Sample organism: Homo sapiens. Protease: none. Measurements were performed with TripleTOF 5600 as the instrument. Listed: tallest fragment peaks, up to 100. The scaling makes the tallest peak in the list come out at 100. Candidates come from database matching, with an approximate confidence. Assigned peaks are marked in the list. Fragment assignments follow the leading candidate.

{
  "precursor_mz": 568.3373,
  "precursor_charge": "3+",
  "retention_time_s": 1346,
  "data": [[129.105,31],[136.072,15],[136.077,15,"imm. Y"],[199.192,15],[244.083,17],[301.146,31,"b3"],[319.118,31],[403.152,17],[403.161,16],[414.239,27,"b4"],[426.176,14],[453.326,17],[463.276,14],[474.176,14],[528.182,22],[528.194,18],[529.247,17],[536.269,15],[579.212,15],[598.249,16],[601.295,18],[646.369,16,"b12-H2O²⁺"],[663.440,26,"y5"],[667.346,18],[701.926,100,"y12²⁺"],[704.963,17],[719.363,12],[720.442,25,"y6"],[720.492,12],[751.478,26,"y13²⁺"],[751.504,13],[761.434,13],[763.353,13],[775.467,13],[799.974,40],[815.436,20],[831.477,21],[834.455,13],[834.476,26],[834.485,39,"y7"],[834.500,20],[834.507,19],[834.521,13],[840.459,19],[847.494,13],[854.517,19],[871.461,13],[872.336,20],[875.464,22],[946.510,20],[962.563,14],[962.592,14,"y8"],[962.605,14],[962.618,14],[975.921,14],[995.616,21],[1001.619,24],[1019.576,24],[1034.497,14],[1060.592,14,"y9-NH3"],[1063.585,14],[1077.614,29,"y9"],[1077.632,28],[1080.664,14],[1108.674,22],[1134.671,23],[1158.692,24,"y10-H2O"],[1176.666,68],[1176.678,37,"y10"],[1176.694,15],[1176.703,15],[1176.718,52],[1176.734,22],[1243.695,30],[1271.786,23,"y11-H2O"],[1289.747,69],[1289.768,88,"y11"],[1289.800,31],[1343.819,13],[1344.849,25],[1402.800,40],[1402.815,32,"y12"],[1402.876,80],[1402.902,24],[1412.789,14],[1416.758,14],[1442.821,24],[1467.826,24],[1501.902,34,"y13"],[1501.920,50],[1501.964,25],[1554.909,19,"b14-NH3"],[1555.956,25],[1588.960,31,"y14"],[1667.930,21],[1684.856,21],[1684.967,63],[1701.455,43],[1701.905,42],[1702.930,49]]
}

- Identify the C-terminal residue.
  Leucine or isoleucine, written L/I.

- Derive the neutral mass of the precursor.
  The neutral mass is 1701.990 Da, from (m/z − 1.00728) × 3.

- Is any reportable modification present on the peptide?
  Negative.

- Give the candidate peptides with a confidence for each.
  NSVIIVDKNGRLVYL
Estimated probability: 99%
Could also be: n/a

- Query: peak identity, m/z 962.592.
  At m/z 962.592: y8, corresponding to the last 8 residues (KNGRLVYL), charge 1+.

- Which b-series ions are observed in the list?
  b3 and b4.

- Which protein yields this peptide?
  Transferrin receptor protein 1 (TFRC, P02786), residues 198 to 212.

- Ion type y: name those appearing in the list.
  y5, y6, y7, y8, y9, y10, y11, y12, y13 and y14.